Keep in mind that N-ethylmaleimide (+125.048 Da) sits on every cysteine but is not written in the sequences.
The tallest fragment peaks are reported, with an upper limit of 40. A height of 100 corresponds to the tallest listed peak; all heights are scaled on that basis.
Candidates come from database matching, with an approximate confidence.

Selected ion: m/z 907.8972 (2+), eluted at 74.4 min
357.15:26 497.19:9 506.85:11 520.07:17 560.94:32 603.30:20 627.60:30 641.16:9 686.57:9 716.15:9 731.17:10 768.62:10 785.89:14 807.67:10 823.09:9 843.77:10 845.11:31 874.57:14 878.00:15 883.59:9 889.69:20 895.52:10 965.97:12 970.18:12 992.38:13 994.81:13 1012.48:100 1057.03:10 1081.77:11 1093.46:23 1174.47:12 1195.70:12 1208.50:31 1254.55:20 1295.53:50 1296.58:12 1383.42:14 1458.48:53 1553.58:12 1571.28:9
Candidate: NELYSDTFNQCLDK
Estimated confidence: confident, 99%
Close rivals: -
Modified residues: only the fixed ones; Elemental formula: C78H115N19O29S; Calculated mass: 1813.7829 Da; Precursor error: -1.7 ppm; Intensity explained: 37%; Bond coverage: 8 of 13; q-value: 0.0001; Observed mass: 1813.780 Da; Residues whose order the peaks leave open: N1-L3, F8-N9, C11-L12, D13-K14
Annotation:
357.15 26 b3
497.19 9 y7^2
506.85 11 ?
520.07 17 b4
560.94 32 ?
603.30 20 y4
627.60 30 ?
641.16 9 ?
686.57 9 ?
716.15 9 ?
731.17 10 y5
768.62 10 ?
785.89 14 ?
807.67 10 ?
823.09 9 ?
843.77 10 ?
845.11 31 ?
874.57 14 ?
878.00 15 ?
883.59 9 ?
889.69 20 ?
895.52 10 ?
965.97 12 ?
970.18 12 ?
992.38 13 y7
994.81 13 ?
1012.48 100 ?
1057.03 10 ?
1081.77 11 ?
1093.46 23 y8
1174.47 12 ?
1195.70 12 ?
1208.50 31 y9
1254.55 20 ?
1295.53 50 y10
1296.58 12 y10 M+1
1383.42 14 ?
1458.48 53 y11
1553.58 12 b12
1571.28 9 ?

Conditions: Proteolysis: trypsin. MS instrument: Orbitrap Fusion Lumos | fragmentation: CID. Fragment m/z values are accurate only to about 0.5.